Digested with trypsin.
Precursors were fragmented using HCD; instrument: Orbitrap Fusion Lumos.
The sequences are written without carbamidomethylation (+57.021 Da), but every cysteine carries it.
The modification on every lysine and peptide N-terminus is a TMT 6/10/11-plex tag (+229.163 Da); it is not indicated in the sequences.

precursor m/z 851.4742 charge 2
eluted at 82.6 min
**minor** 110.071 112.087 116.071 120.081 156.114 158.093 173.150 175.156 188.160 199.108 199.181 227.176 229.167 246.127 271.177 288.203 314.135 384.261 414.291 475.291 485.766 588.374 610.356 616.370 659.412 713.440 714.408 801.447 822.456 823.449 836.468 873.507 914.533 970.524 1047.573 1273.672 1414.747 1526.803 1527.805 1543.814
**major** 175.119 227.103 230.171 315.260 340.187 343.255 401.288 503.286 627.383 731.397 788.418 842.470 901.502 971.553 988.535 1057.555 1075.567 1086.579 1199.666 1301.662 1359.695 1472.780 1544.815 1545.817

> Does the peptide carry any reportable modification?
Nope.

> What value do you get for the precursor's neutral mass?
The m/z less the proton mass (1.00728), all multiplied by 2, is 1700.934 Da.

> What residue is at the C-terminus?
The residue is arginine (R).

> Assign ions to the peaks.
y1	175.119
y2	288.203
y3	401.288
y5	627.383
y7	801.447
y8	914.533
y9	971.553
y10	1086.579
y11	1199.666
y12	1359.695
b1	343.255
b2	503.286
b3	616.370
b4	731.397
b5	788.418
b6	901.502
b7	988.535
b8	1075.567
b10	1301.662
b11	1414.747
y1-17	158.093
y2-17	271.177
y3-17	384.261
y5-17	610.356
b7-18	970.524
b8-18	1057.555
a1	315.260
a2	475.291
a3	588.374
a6	873.507
a8	1047.573
a10	1273.672
prec-18^2+	842.470
PE-28 internal	199.108
LL-28 internal	199.181
PE internal	227.103
LL internal	227.176
SPE internal	314.135
PEL internal	340.187
R-17 immonium	112.087
intact tag	230.171

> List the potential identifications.
ICLDGLSSPELLR (99%)